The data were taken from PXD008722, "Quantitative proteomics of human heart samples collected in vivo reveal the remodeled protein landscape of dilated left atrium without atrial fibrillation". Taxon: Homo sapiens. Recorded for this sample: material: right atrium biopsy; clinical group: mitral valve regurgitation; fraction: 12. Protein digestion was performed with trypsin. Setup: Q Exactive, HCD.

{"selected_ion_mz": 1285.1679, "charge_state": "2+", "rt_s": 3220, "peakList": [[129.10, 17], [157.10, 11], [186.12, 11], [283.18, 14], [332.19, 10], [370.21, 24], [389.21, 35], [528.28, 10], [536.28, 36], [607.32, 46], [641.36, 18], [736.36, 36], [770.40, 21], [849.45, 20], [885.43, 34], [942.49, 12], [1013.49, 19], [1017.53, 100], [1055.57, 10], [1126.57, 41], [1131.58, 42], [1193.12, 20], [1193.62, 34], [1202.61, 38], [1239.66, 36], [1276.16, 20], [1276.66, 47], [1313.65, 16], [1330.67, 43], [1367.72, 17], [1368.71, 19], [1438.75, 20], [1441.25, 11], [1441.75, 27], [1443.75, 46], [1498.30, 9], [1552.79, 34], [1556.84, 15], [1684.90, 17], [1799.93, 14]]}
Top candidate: SPGKGTLEDQIIQANPALEAFGNAK (0.99)
Mods: none
Formula: C112H181N31O38
Monoisotopic mass: 2568.3184 Da
Precursor error: +1.1 ppm
Share of listed intensity explained: 93%
Protein match: Myosin-7 (MYH7, P12883)
Measured neutral mass: 2568.321 Da
Termini: one end was not made by the enzyme
Order taken from the database: S1-P2, G3-K4, G5-T6, P16-A17, N23-K25
Peak labels: 1017.53 y10, 1276.66 precursor-NH3 2+, 607.32 y6, 1443.75 y14, 1330.67 y13, 1131.58 y11, 1126.57 b11, 1202.61 y12, 1239.66 b12, 736.36 y7, 536.28 y5, 389.21 y4, 885.43 b9, 1193.62 y23 2+ 13C, 1552.79 b15, 370.21 b4, 770.40 b8, 1276.16 precursor-H2O 2+, 849.45 y8, 1193.12 y23 2+, 1438.75 b14, 1013.49 b10, 1368.71 b13 13C, 641.36 b7, 1367.72 b13, 1684.90 y16, 129.10 y1-H2O, 1313.65 y13-NH3, 1556.84 y15, 1799.93 y17, 283.18 internal-PGK, 157.10 a2, 186.12 internal-GK, 528.28 b6, 332.19 y3